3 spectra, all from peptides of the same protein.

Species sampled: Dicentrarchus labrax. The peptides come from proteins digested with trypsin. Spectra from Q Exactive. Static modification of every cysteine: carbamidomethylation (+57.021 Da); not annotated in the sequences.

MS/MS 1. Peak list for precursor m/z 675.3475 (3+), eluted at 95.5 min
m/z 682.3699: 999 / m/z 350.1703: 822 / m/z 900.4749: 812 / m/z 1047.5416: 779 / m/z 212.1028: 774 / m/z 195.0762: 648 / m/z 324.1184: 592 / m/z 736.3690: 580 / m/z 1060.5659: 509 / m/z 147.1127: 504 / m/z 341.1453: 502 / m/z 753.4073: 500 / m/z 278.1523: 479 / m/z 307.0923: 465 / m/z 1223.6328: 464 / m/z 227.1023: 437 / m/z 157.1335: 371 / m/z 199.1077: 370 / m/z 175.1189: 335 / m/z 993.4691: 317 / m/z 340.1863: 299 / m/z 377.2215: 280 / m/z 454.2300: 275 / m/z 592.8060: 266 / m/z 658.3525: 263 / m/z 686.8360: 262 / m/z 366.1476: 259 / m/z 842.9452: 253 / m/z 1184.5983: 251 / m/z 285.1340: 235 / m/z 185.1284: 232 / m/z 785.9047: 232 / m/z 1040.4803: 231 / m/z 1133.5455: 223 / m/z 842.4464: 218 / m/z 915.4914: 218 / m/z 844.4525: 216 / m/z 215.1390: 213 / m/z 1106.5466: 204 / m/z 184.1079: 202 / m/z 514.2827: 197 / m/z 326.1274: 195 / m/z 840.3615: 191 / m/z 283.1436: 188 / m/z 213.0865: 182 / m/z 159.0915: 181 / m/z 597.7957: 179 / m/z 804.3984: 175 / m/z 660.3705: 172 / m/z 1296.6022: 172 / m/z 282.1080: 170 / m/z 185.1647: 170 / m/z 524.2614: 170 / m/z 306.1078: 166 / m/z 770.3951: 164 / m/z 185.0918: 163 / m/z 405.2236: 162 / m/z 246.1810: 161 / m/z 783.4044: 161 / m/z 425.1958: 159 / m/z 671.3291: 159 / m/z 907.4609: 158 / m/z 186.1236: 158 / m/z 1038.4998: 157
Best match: NPELVVGMHFFAPAHVMK 0.99
What each peak is:
| m/z | ion |
|---|---|
| 147.11 | y1 |
| 184.11 | a2 |
| 195.08 | b2-NH3 |
| 199.11 | int PE-CO |
| 212.10 | b2 |
| 227.10 | int PE |
| 278.15 | y2 |
| 285.13 | int HF |
| 324.12 | b3-NH3 |
| 326.13 | int GMH |
| 340.19 | int PEL |
| 341.15 | b3 |
| 377.22 | y3 |
| 405.22 | int PAHV |
| 425.20 | int VGMH |
| 454.23 | b4 |
| 514.28 | y4 |
| 592.81 | y10^2 |
| 682.37 | y6 |
| 686.84 | y12^2 |
| 736.37 | y13^2 |
| 753.41 | y7 |
| 785.90 | y14^2 |
| 842.45 | y15^2 |
| 842.95 | y15^2 isotope |
| 900.47 | y8 |
| 1047.54 | y9 |
| 1106.55 | b10-H2O |
| 1184.60 | y10 |

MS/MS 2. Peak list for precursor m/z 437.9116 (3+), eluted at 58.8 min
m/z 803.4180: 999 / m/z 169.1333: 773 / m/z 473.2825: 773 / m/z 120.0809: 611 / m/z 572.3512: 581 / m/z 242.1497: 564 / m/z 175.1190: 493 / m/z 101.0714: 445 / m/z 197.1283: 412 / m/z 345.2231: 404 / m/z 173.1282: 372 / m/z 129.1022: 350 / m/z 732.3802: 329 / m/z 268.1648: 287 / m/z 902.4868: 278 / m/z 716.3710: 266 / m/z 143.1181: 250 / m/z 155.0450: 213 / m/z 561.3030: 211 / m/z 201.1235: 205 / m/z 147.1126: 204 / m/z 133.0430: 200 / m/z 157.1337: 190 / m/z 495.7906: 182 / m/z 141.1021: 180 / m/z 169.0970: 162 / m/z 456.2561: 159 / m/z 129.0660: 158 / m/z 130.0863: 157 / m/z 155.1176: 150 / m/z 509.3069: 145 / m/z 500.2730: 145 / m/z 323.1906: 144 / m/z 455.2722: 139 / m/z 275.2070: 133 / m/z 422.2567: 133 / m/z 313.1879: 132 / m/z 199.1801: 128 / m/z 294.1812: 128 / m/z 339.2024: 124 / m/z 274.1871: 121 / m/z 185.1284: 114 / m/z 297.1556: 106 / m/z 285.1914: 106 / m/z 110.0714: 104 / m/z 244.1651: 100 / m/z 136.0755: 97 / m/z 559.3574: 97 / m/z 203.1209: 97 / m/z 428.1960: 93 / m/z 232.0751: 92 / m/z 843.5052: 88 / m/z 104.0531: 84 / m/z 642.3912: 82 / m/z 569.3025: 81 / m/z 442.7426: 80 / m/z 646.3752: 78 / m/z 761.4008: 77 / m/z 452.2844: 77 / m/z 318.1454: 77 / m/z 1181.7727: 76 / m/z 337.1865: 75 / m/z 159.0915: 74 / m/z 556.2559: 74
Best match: GAIAPVACVQAVR 0.99
What each peak is:
| m/z | ion |
|---|---|
| 101.07 | a2 |
| 129.07 | b2 |
| 133.04 | immonium C(cam) |
| 141.10 | int AP-CO |
| 157.13 | int AI-CO |
| 169.10 | int AP |
| 169.13 | int PV-CO |
| 175.12 | y1 |
| 185.13 | int AI |
| 197.13 | int PV |
| 232.08 | int AC |
| 242.15 | b3 |
| 268.16 | int APV |
| 274.19 | y2 |
| 285.19 | a4 |
| 313.19 | b4 |
| 339.20 | int APVA |
| 345.22 | y3 |
| 428.20 | int PVAC |
| 455.27 | y4-H2O |
| 456.26 | y4-NH3 |
| 473.28 | y4 |
| 500.27 | y9^2 |
| 509.31 | b6 |
| 572.35 | y5 |
| 732.38 | y6 |
| 803.42 | y7 |
| 902.49 | y8 |

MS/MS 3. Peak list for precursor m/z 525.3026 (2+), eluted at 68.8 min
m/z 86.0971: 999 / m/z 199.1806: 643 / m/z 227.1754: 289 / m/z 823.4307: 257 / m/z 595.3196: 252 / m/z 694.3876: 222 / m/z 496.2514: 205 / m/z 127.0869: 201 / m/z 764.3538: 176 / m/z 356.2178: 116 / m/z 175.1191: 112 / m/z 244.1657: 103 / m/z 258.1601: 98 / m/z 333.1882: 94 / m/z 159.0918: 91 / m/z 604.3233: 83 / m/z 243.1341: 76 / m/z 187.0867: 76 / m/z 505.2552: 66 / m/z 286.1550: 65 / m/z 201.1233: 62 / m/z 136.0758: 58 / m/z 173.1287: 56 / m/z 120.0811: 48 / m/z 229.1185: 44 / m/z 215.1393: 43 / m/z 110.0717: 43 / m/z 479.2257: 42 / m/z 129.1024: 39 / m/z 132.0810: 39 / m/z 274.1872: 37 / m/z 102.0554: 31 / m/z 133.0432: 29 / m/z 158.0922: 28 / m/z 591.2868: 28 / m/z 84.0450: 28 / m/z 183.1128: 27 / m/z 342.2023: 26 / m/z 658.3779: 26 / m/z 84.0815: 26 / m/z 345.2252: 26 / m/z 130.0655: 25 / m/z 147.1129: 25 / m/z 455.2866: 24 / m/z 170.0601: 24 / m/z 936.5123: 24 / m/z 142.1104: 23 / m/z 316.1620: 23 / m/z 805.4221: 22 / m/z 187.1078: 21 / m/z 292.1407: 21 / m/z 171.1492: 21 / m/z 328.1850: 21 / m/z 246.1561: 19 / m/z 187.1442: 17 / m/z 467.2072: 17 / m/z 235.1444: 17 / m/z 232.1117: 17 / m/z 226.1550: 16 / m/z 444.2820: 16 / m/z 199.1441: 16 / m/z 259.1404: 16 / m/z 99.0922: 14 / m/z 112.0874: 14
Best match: LLEVVYGTR 0.99
What each peak is:
| m/z | ion |
|---|---|
| 84.05 | immonium E-H2O |
| 86.10 | immonium L/I |
| 102.06 | immonium E |
| 112.09 | immonium R-NH3 |
| 136.08 | immonium Y |
| 158.09 | y1-NH3 |
| 171.15 | int VV-CO |
| 175.12 | y1 |
| 199.14 | int VV |
| 199.18 | a2 |
| 201.12 | int EV-CO |
| 215.14 | int LE-CO |
| 227.18 | b2 |
| 229.12 | int EV |
| 243.13 | int LE |
| 259.14 | y2-NH3 |
| 316.16 | y3-NH3 |
| 328.19 | int EVV |
| 333.19 | y3 |
| 342.20 | int LEV |
| 356.22 | b3 |
| 455.29 | b4 |
| 479.23 | y4-NH3 |
| 496.25 | y4 |
| 595.32 | y5 |
| 694.39 | y6 |
| 805.42 | y7-H2O |
| 823.43 | y7 |
| 936.51 | y8 |

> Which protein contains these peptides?
Peroxisomal bifunctional enzyme (ehhadh, A0A8C4NT06).

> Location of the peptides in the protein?
GAIAPVACVQAVR (225-237), NPELVVGMHFFAPAHVMK (420-437), LLEVVYGTR (438-446).

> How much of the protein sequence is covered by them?
A total of 40 of 719 residues (6%).